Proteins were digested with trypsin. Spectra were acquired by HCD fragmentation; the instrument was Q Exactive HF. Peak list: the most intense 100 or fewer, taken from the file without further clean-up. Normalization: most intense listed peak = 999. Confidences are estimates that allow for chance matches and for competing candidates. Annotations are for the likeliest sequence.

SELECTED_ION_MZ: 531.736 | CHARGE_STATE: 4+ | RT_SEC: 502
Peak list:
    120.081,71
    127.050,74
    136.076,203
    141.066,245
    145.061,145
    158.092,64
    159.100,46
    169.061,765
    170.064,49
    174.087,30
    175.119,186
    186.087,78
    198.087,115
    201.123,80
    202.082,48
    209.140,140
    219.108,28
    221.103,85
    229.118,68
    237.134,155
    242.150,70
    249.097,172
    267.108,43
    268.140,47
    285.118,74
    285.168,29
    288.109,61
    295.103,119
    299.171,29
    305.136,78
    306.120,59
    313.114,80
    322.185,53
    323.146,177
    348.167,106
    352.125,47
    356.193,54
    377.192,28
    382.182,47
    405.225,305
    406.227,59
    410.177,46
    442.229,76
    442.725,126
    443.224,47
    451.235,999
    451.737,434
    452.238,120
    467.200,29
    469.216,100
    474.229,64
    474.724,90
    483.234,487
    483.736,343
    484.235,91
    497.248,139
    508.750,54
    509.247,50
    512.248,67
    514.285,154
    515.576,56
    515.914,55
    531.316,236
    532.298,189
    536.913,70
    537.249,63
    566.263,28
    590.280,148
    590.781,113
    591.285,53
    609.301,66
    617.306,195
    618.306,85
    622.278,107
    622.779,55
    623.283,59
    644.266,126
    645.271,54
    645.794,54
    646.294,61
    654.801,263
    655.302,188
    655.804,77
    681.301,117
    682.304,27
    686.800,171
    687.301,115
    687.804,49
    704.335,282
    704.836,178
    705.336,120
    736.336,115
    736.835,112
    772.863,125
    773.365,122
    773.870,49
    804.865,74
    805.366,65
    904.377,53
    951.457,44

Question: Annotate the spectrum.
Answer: 175.12 = y1 | 322.19 = y2 | 469.22 = y3 | 681.30 = y5 | 483.23 = y7++ | 622.28 = y9++ | 686.80 = y10++ | 736.34 = y11++ | 804.87 = y12++ | 536.91 = y12+++ | 644.27 = b12++ | 158.09 = y1-NH3 | 405.23 = y3-CH4SO | 617.31 = y5-CH4SO | 451.24 = y7-CH4SO++ | 474.23 = y7-H2O++ | 474.72 = y7-NH3++ | 590.28 = y9-CH4SO++ | 654.80 = y10-CH4SO++ | 704.34 = y11-CH4SO++ | 772.86 = y12-CH4SO++ | 169.06 = b2-H2O | 313.11 = b4-H2O | 202.08 = GGS internal | 323.15 = GQH internal | 410.18 = SGQH internal | 497.25 = DQRP internal | 120.08 = immonium F | 136.08 = immonium Y | 170.06 = b2-H2O M+1 | 406.23 = y3-CH4SO M+1 | 451.74 = y7-CH4SO++ M+1 | 452.24 = y7-CH4SO++ M+2 | 483.74 = y7++ M+1 | 484.24 = y7++ M+2 | 537.25 = y12+++ M+1 | 590.78 = y9-CH4SO++ M+1 | 591.29 = y9-CH4SO++ M+2 | 618.31 = y5-CH4SO M+1 | 622.78 = y9++ M+1 | 623.28 = y9++ M+2 | 655.30 = y10-CH4SO++ M+1 | 655.80 = y10-CH4SO++ M+2 | 682.30 = y5 M+1 | 687.30 = y10++ M+1 | 687.80 = y10++ M+2 | 704.84 = y11-CH4SO++ M+1 | 705.34 = y11-CH4SO++ M+2 | 736.84 = y11++ M+1 | 773.37 = y12-CH4SO++ M+1 | 773.87 = y12-CH4SO++ M+2 | 805.37 = y12++ M+1

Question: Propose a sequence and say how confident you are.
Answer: EGGSGQHVEYDQRPDM(ox)FR
Chance of being right: 99%

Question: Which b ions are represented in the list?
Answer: b12.

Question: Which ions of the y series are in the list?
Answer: y1, y2, y3, y5, y7, y9, y10, y11 and y12.

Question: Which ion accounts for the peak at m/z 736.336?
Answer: What appears at m/z 736.336 is y11++, namely the last 11 residues (VEYDQRPDMFR), charge 2+.